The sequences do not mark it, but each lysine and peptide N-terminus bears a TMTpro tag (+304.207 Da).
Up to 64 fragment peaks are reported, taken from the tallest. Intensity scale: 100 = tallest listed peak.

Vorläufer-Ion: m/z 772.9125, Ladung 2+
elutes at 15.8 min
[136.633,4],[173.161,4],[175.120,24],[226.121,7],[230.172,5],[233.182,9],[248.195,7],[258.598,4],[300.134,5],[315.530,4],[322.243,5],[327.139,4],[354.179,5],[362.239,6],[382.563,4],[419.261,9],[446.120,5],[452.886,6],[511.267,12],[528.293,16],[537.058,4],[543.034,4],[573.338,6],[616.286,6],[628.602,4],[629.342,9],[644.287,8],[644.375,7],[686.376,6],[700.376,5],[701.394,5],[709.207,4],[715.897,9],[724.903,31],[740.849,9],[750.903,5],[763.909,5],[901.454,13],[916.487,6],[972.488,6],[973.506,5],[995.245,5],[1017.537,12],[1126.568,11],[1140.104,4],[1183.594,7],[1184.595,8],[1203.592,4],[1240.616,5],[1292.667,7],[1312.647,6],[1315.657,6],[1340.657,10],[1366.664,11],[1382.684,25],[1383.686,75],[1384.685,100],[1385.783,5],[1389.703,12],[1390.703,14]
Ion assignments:
| m/z | ion |
|---|---|
| 175.120 | y1+ |
| 528.293 | y5+ |
| 629.342 | y6+ |
| 700.376 | y7+ |
| 901.454 | y10+ |
| 972.488 | y11+ |
| 1126.568 | y13+ |
| 1183.594 | y14+ |
| 362.239 | b1+ |
| 419.261 | b2+ |
| 573.338 | b4+ |
| 644.375 | b5+ |
| 701.394 | b6+ |
| 916.487 | b9+ |
| 1017.537 | b10+ |
| 511.267 | y5-NH3+ |
| 763.909 | parent-H2O++ |
| 226.121 | internal PGA |
| 354.179 | internal PGAQ |
| 1184.595 | y14+ isotope |
Call: GGPGAGGSATPGAQR [0.99]
Bonds covered: 9 of 14; Organism: Mus musculus; Measured neutral mass: 1543.810 Da; Residues the ladder does not order: P3-G4, G7-S8, P11-Q14

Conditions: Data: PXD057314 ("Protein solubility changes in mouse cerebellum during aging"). Sample species: Mus musculus. Conditions of this sample: run type: fraction series; material: cerebellum; fraction: 42. The digestion used trypsin. The mass spectrometer used was Orbitrap Exploris 480, with HCD as the fragmentation method.